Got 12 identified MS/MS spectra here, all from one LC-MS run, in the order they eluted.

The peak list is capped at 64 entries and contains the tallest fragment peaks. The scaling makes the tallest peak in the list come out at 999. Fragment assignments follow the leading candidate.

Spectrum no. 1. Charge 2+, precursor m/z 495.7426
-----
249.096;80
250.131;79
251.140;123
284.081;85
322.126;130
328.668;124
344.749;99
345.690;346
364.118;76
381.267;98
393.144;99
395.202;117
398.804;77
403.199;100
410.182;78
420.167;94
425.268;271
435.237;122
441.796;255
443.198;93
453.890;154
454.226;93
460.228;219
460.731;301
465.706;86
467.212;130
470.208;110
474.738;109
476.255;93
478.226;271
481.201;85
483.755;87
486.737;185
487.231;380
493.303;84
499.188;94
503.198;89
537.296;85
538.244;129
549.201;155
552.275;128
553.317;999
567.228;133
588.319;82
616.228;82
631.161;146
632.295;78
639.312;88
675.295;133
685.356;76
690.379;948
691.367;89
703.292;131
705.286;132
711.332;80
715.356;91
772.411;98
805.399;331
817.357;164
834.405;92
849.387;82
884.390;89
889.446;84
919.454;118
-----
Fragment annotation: y5^2 345.690, y6^2 403.199, b4-H2O 420.167, y3 425.268, y7^2 460.228, p-H2O^2 486.737, p-NH3^2 487.231, b5-NH3 549.201, y4 553.317, a6 675.295, y5 690.379, b6 703.292, y6 805.399, y7 919.454
Candidate: ANDHQHIR, 0.99
Formula: C40H63N17O13

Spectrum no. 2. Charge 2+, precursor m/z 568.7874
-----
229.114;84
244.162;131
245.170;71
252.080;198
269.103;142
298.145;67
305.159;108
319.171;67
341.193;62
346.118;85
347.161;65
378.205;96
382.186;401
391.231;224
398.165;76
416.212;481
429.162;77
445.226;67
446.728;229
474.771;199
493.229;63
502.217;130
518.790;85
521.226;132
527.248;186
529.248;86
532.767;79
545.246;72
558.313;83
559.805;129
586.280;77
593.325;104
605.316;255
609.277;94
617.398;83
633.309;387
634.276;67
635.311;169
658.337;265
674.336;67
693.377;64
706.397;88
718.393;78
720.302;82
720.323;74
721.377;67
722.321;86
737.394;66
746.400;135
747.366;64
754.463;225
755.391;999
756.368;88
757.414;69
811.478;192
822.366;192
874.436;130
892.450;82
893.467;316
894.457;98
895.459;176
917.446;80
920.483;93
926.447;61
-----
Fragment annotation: y7^2 378.205, b3 382.186, y4 416.212, y8^2 446.728, y5-H2O 527.248, y5 545.246, y6 658.337, a6 693.377, b6 721.377, y7-H2O 737.394, y7 755.391, y8-H2O 874.436, y8 892.450
Candidate: LMHPIEPGDK, 0.99
Formula: C50H81N13O15S
Apparently also in the isolation window: TSHGHLIFPK (2+), giving y3 391.231, y5 617.398, b6 633.309, y6 754.463, y7 811.478

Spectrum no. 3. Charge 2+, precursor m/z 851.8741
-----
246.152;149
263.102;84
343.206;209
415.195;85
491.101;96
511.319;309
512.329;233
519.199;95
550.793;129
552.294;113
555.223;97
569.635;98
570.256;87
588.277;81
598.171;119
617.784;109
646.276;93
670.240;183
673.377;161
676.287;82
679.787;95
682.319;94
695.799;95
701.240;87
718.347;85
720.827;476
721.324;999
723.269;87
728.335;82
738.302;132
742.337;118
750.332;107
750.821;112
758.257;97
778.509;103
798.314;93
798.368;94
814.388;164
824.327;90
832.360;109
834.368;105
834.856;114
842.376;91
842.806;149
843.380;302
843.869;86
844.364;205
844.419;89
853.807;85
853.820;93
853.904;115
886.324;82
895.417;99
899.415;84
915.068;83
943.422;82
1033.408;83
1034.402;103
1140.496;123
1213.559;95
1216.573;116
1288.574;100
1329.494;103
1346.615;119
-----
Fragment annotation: b2 263.102, y3 343.206, y13^2 720.827, y7 798.368, y8 899.415
Candidate: FDPMGQQTC(cam)SAHPAR, 0.90
Formula: C70H107N23O23S2

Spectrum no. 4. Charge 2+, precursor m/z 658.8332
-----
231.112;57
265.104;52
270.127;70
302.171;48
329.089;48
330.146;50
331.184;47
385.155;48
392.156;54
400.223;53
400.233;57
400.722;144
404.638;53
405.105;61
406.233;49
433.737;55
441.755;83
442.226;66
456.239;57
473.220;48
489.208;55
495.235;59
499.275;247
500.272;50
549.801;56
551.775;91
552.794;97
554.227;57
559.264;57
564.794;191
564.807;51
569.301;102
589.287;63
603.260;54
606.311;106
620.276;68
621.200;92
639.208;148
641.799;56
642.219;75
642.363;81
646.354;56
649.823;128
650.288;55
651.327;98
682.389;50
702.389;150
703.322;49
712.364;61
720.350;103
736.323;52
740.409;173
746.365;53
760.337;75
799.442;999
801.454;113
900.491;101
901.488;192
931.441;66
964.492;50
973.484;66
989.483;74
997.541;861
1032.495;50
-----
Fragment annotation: int(TMP) 330.146, y8^2 400.223, y10^2 499.275, y11^2 564.794, y12-H2O^2 606.311, p-H2O^2 649.823, y7 702.389, y8 799.442, y9 900.491, y10 997.541
Candidate: STMPTPGNTAALR, 0.90
Formula: C54H93N17O19S

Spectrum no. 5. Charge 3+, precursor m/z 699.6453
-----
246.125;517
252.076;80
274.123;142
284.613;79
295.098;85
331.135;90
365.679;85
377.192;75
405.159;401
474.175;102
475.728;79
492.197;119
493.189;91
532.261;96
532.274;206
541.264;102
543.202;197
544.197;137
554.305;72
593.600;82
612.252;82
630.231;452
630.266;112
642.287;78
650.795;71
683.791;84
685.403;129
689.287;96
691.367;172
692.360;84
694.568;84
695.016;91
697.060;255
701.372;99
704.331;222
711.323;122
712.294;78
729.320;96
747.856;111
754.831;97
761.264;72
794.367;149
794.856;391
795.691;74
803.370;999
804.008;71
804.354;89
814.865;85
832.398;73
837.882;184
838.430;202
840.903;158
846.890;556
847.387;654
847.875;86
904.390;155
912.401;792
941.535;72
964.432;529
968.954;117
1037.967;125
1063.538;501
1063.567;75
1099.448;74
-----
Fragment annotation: a2 246.125, b2 274.123, b3 405.159, b4-H2O 474.175, b4 492.197, y8^2 532.274, int(PENSD) 543.202, y4 554.305, y5 691.367, y13-H2O^2 794.367, y13-NH3^2 794.856, y13^2 803.370, y14-H2O^2 837.882, y6 838.430, y14^2 846.890, y14^2 M+1 847.387, y15^2 912.401, y16^2 968.954, y8 1063.538
Candidate: C(cam)LMSPENSDPQFHLEHR, 0.99
Formula: C88H133N27O29S2

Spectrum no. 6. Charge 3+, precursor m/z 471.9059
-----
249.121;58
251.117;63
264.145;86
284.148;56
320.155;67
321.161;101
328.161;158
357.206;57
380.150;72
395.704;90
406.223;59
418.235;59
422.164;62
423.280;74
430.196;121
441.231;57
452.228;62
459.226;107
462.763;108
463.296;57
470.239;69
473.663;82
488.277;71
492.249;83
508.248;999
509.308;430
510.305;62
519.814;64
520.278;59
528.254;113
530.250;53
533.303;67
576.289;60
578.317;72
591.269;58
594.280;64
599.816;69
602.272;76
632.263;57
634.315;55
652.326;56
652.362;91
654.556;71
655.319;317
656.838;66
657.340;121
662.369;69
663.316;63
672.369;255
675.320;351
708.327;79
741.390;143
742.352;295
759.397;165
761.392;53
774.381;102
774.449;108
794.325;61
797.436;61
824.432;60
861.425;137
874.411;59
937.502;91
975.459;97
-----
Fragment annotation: y5^2 328.161, y4 508.248, b5 509.308, y11-H2O^2 634.315, y5 655.319, b6 672.369, b7-H2O 741.390, y6 742.352, b7 759.397
Candidate: KPSPVYSFGFER, 0.90
Formula: C67H96N16O18
Apparently also in the isolation window: IVLDNSVFSEHR (3+), giving y4 528.254, y5 675.320, y6 774.381, y8 975.459

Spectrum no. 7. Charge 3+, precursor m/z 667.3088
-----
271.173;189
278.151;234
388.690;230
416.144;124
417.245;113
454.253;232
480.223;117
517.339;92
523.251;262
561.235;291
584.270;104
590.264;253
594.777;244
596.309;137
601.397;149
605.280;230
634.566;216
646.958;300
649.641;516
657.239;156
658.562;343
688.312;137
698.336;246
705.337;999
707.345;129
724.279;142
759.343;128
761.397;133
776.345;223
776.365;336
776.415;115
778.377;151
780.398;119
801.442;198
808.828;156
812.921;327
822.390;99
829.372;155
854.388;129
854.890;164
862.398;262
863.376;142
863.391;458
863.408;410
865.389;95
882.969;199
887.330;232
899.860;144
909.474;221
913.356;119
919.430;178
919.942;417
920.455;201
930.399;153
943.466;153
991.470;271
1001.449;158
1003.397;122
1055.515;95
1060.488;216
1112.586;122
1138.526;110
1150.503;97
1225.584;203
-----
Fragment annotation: y2-NH3 271.173, y6^2 388.690, y3 417.245, int(HLND) 480.223, y5-NH3 688.312, y5 705.337, y6-NH3 759.343, b6 761.397, y6 776.365, y14^2 862.398, y7 863.408
Candidate: YLFSHLNDFSAC(cam)QEIR, 0.90
Formula: C89H130N24O27S

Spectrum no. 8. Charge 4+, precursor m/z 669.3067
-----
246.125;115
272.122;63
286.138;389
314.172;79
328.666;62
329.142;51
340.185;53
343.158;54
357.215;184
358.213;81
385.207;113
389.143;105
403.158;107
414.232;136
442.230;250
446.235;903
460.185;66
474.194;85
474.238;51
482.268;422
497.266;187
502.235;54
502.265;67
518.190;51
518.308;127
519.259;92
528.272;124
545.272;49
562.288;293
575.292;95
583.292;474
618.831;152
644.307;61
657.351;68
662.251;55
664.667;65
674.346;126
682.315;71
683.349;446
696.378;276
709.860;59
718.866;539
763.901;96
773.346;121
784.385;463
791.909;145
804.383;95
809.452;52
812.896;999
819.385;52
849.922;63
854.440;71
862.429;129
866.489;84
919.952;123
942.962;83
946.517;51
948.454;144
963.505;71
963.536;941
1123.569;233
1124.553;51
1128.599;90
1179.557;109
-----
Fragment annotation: a2 246.125, y5^2 328.666, b3 403.158, y4-NH3 502.235, y4 519.259, y14^3 528.272, y11^2 657.351, y14^2 791.909, y6 819.385, y9 1128.599
Candidate: C(cam)IELDC(cam)WDGPDGKPVIYHGWTR, 0.90
Formula: C119H172N32O35S2

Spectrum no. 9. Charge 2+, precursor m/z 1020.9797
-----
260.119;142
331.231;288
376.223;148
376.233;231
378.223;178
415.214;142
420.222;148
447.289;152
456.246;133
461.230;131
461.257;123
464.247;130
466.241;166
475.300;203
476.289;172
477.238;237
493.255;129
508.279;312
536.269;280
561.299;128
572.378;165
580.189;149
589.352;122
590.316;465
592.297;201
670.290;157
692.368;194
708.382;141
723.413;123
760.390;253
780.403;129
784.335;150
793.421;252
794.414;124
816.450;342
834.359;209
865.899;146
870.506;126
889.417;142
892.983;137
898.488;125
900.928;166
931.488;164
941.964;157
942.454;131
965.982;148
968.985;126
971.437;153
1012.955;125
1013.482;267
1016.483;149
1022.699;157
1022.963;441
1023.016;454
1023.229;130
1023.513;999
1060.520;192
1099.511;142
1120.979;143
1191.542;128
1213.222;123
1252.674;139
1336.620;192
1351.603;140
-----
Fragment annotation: b3 260.119, y4 461.230, y9-NH3^2 493.255, b5 536.269, y7 760.390, y8 889.417, y17^2 941.964
Candidate: TGTYIGIDAM(ox)LEGLEAENK, 0.90
Formula: C87H141N21O33S

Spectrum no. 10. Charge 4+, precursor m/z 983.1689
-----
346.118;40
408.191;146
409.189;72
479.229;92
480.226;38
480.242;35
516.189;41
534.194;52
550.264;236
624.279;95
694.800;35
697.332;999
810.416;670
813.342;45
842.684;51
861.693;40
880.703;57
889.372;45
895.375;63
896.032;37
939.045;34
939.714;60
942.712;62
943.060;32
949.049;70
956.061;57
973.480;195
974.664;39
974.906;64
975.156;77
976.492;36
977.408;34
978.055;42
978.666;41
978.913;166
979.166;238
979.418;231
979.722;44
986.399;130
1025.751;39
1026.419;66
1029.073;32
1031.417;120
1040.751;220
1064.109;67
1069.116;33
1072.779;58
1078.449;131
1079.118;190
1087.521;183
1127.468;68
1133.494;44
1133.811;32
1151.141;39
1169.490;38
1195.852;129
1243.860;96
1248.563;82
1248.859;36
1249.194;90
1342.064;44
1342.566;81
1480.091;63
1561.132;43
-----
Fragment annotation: b3 346.118, y3 408.191, y4 479.229, b5-H2O 516.189, b5 534.194, y5 550.264, y10^2 624.279, y12-NH3^2 694.800, y6 697.332, y7 810.416, b21^3 813.342, y8 973.480, p-H2O^4 978.666, p-NH3^4 978.913, p-NH3^4 M+1 979.166, p-NH3^4 M+2 979.418, b26^3 986.399, b27^3 1040.751, b28^3 1078.449, y9 1087.521, b29^3 1127.468, b30^3 1151.141, y32^3 1248.859, y32^3 M+1 1249.194, b24^2 1342.064, b24^2 M+1 1342.566
Candidate: GQC(cam)STWGAGHFSTFDHHVYDFSGTC(cam)NYIFAATC(cam)K, 0.90
Formula: C174H237N47O53S3

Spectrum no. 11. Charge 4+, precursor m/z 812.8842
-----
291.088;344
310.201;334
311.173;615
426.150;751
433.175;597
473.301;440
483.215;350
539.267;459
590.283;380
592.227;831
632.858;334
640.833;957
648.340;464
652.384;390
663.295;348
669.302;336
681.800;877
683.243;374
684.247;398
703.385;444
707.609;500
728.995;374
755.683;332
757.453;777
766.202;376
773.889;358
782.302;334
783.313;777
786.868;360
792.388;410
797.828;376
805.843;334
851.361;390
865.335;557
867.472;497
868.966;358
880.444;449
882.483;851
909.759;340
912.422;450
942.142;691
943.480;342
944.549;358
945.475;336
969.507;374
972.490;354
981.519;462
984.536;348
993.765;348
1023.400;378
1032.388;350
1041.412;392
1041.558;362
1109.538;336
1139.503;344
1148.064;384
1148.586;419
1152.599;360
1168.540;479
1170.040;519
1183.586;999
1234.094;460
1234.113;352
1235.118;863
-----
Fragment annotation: b4 426.150, b8-H2O^2 433.175, y4 473.301, b6 683.243, y13-H2O^2 703.385, y7 757.453, b7 782.302, b8-H2O 865.335, y15^2 867.472, y17^2 981.519, b10-H2O 1023.400, b10 1041.412, y20^2 1148.064, y21^2 1183.586, y22^2 1234.113
Candidate: HAGC(cam)PC(cam)VTASMDDIYFEHTISVGQVVNIK, 0.90
Formula: C140H218N38O45S3

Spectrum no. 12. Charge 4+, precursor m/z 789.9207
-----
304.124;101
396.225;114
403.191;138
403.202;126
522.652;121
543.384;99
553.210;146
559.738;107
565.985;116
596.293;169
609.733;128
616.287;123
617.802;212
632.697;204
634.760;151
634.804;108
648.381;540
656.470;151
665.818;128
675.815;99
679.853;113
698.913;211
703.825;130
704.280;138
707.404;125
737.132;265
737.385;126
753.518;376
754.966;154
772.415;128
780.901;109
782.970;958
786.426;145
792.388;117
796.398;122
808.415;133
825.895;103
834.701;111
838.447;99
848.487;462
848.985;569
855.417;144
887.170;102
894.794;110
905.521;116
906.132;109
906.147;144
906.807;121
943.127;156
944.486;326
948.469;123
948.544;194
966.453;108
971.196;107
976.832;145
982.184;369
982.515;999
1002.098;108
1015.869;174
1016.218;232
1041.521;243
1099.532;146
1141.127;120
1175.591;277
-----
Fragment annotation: y5 543.384, int(DWHN) 553.210, y16^3 565.985, y18^3 632.697, y12^2 648.381, y6 656.470, b11-H2O^2 665.818, y7 753.518, y15^2 782.970, y16^2 848.487, y16^2 M+1 848.985, y24^3 906.147, y25^3 944.486, y18^2 948.544, y26^3 982.184, y26^3 M+1 982.515, b8 1041.521
Candidate: LVIDWHNYGYSIMGLVHGPNHPLVLLAK, 0.90
Formula: C149H226N38O36S

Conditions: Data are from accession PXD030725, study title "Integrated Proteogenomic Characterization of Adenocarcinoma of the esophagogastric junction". Taxonomy: Homo sapiens. The sample: material: esophagogastric junction tissue. Protease used: trypsin. Instrument for these spectra: autoflex.